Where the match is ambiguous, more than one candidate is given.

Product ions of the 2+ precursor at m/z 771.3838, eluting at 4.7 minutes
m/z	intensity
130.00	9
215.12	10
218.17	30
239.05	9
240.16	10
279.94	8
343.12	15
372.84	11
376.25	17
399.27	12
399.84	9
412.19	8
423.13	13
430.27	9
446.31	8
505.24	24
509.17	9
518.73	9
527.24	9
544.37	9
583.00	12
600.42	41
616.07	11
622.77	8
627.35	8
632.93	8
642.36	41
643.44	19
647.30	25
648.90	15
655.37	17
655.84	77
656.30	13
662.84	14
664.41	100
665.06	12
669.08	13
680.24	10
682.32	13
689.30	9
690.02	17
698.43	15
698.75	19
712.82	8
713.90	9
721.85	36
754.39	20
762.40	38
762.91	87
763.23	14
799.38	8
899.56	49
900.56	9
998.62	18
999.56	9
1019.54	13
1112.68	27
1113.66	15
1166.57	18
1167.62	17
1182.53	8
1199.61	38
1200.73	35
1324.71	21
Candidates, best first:
* VDQSNVEKHESAAK: very high
Modifications: none
Calculated monoisotopic mass: 1540.7481 Da
Intensity explained: 54%
Cleavages seen: 10 of 13
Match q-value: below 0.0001
Protein: 4Fe-4S ferredoxin iron-sulfur binding domain protein (Nmar_0238, A9A306)
Protein positions: 148-161
Measured neutral mass: 1540.753 Da
Marked peaks:
664.41: y12²⁺
899.56: y8
642.36: y6
600.42: y11²⁺
762.40: parent-H2O²⁺
1199.61: y11
721.85: y13²⁺
1200.73: y11 iso1
218.17: y2
1112.68: y10
505.24: y5
1324.71: b12
754.39: b7-H2O
998.62: y9
1166.57: b10
376.25: y4
1167.62: b10 iso1
343.12: b3
1113.66: y10 iso1
1019.54: b9-H2O
215.12: b2
999.56: y9 iso1
544.37: b5
430.27: b4
527.24: b5-NH3
412.19: b4-H2O
1182.53: y11-NH3

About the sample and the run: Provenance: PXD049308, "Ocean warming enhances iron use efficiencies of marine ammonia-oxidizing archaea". organism=Nitrosopumilus maritimus SCM1. Recorded for this sample: strain: SCM1; material: whole cells; medium: trace metal clean medium with 1 mM ammonia. The protease used was trypsin. The peptides were measured on Orbitrap Fusion. Expect fragment mass errors of up to 0.5 m/z.